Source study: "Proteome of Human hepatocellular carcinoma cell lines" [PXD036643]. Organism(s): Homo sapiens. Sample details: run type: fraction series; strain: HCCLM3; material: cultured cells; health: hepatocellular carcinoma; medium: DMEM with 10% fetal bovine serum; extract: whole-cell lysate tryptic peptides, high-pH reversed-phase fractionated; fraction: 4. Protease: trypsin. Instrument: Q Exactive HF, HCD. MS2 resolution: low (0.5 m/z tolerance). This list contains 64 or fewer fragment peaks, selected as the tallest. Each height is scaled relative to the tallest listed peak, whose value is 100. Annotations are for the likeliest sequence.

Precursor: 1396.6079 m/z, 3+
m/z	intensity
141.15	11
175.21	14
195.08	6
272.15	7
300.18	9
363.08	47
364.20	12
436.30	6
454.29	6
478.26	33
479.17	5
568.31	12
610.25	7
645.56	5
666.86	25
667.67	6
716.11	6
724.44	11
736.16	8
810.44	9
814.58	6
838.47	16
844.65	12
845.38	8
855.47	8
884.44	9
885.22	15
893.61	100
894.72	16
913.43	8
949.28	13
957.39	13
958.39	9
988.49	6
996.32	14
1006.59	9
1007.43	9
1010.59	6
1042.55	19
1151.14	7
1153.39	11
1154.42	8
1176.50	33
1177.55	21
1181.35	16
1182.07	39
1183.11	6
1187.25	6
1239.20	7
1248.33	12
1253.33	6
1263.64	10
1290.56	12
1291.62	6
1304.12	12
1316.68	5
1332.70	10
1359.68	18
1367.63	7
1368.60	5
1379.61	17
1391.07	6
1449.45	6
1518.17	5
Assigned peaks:
y1 +R: 175.21
y3 +ST: 363.08
y4 +D: 478.26
y11: 1176.50
y12 +R: 1332.70
y12++: 666.86
y13++ +D: 724.44
y17++: 893.61
y18++ +Q: 957.39
y20++ +AV: 1042.55
y23++ +DMF: 1239.20
y25++ +QE: 1367.63
y26++ +Y: 1449.45
b2 +LW: 300.18
b7: 838.47
b9 +WE: 1153.39
b10 +H: 1290.56
b14++: 913.43
b22+++: 885.22
a2: 272.15
a7: 810.44
b8-NH3 or y19++: 1007.43
y3 isotope: 364.20
y4 isotope: 479.17
b9 isotope: 1154.42
y11 isotope: 1177.55
b10 isotope: 1291.62
Call: LWEQSGHWEHYQEDMFAVQPPGSDRPPSSQSDDSTR picked at isotope +1, probability 85%
Modifications: none; Cleavages seen: 17 of 35; Source protein: Threonine--tRNA ligase, mitochondrial (TARS2, Q9BW92); Position in protein: 361-396